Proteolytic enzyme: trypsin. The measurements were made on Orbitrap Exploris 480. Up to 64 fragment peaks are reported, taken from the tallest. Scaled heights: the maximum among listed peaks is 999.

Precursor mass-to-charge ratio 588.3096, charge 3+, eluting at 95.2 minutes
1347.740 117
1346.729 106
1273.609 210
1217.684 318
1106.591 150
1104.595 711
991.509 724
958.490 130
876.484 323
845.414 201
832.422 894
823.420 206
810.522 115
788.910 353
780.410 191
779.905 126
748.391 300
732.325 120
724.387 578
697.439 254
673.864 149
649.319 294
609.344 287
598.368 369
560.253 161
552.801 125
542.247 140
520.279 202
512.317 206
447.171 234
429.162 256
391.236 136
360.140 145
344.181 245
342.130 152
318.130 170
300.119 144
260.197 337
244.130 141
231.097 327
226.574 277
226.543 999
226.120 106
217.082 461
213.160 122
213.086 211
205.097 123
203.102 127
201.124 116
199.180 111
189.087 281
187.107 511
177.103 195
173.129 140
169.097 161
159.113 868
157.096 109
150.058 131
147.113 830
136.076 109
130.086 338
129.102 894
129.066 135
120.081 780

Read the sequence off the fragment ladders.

The precursor m/z of 588.3096 at charge 3+ translates to a neutral mass of 1761.907 Da.

y ions, from the C-terminus, starting at water plus a proton (19.018):
y1 147.113: +128.095 = K
y2 260.197: +113.084 = L/I
y3 391.236: +131.039 = M
y4 520.279: +129.043 = E
y5 649.319: +129.040 = E
y6 748.391: +99.072 = V
y7 876.484: +128.093 = K
y8 991.509: +115.025 = D
y9 1104.595: +113.086 = L/I
y10 1217.684: +113.089 = L/I
y11 1346.729: +129.045 = E
End of the y ladder to MH+: 416.19 = residues left unassigned

These steps get as far as [416.19]ELLDKVEEMLK, leaving the gaps open. L = Leu or Ile.

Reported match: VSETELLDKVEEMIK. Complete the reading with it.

Gap 416.19 -> VSET (416.191)
The peptide's calculated mass is 1761.907 Da.

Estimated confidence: very strong
Fragment annotation:
| m/z | ion |
|---|---|
| 129.102 | y1-H2O |
| 130.086 | y1-NH3 |
| 147.113 | y1 |
| 159.113 | a2 |
| 169.097 | b2-H2O |
| 187.107 | b2 |
| 189.087 | internal-SE-CO |
| 203.102 | internal-ET-CO |
| 213.086 | internal-ET-H2O |
| 217.082 | internal-SE |
| 231.097 | internal-ET |
| 244.130 | internal-DK |
| 260.197 | y2 |
| 300.119 | internal-SET-H2O |
| 318.130 | internal-SET |
| 342.130 | internal-ETE-H2O |
| 344.181 | internal-TEL |
| 360.140 | internal-ETE |
| 391.236 | y3 |
| 447.171 | internal-SETE |
| 520.279 | y4 |
| 552.801 | y9++ |
| 609.344 | y10++ |
| 649.319 | y5 |
| 673.864 | y11++ |
| 724.387 | y12++ |
| 748.391 | y6 |
| 779.905 | y13-H2O++ |
| 780.410 | y13-H2O++ M+1 |
| 788.910 | y13++ |
| 823.420 | y14-H2O++ |
| 832.422 | y14++ |
| 876.484 | y7 |
| 991.509 | y8 |
| 1104.595 | y9 |
| 1217.684 | y10 |
| 1346.729 | y11 |
| 1347.740 | y11 M+1 |